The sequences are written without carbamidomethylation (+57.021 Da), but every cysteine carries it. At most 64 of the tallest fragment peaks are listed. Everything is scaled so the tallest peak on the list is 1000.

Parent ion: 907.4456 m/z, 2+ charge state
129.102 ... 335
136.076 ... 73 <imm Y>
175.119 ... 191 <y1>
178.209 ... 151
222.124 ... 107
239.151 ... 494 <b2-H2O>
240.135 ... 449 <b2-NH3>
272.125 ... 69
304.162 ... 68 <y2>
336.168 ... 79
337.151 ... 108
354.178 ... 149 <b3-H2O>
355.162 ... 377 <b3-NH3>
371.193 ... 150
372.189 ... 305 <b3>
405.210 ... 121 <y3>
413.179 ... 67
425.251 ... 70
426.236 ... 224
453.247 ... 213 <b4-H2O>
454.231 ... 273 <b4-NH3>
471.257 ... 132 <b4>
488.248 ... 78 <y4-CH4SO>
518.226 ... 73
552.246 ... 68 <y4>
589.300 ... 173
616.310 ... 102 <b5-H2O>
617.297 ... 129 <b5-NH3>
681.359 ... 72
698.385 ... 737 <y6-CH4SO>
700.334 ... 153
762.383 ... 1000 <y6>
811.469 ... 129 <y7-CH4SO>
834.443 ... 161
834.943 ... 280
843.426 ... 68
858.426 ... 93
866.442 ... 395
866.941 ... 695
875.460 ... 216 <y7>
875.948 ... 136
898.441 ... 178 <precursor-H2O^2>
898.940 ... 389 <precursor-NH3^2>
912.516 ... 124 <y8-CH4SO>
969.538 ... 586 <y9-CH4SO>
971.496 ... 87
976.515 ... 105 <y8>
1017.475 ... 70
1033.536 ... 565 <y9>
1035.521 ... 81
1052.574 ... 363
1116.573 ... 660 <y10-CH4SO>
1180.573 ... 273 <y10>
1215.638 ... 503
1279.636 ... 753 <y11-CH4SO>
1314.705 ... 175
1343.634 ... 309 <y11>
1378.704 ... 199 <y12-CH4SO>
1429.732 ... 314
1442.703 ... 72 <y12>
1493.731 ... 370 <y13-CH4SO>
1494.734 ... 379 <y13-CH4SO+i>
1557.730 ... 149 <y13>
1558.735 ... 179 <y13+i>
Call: QKDVYM(+15.99)GTIPLM(+15.99)TER (very strong, 99%)
Formula: C77H128N20O26S2
Theoretical neutral mass: 1812.8750 Da
Precursor mass error: +0.9 ppm
Backbone bonds with an ion: 12 of 14

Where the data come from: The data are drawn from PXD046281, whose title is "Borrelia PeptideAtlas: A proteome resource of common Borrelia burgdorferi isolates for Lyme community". Species of origin: Borreliella burgdorferi. Recorded for this sample: run type: fraction series; strain: B31-5A4; extract: total proteome, high pH reversed-phase fractionation; fraction: fraction 3.